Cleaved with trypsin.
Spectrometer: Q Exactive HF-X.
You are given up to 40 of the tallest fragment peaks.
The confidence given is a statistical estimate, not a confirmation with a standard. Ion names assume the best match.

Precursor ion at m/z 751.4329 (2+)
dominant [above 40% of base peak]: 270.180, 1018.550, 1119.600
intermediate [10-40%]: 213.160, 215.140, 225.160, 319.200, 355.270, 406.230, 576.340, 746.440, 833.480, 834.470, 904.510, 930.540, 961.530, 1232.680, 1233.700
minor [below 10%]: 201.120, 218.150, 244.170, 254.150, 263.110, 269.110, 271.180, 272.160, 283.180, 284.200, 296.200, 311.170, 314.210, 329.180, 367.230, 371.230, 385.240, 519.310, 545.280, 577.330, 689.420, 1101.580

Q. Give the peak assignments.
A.
y2 +AK	218.150
y3 +T	319.200
y4 +S	406.230
y5 +L	519.310
y6 +G	576.340
y7 +L	689.420
y8 +G	746.440
y9 +S	833.480
y10 +A	904.510
y11 +G	961.530
y12 +G	1018.550
y13 +T	1119.600
y14 +I	1232.680
b3 +VAV	270.180
y2-NH3	201.120
y13-H2O	1101.580
internal VI	213.160
internal IT	215.140
internal ITG-H2O	254.150
internal ITG	272.160
internal VIT	314.210
internal ITGG	329.180
internal VITG	371.230

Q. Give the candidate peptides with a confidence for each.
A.
#1 VAVITGGASGLGLSTAK (confidence 0.99)

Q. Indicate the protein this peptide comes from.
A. 3-hydroxyacyl-CoA dehydrogenase type-2 (Hsd17b10, O70351), residues 12 to 28.

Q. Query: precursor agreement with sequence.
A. The expected m/z is 751.4329, making the error +0.1 ppm.

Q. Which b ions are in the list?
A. b3.

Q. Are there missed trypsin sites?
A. No.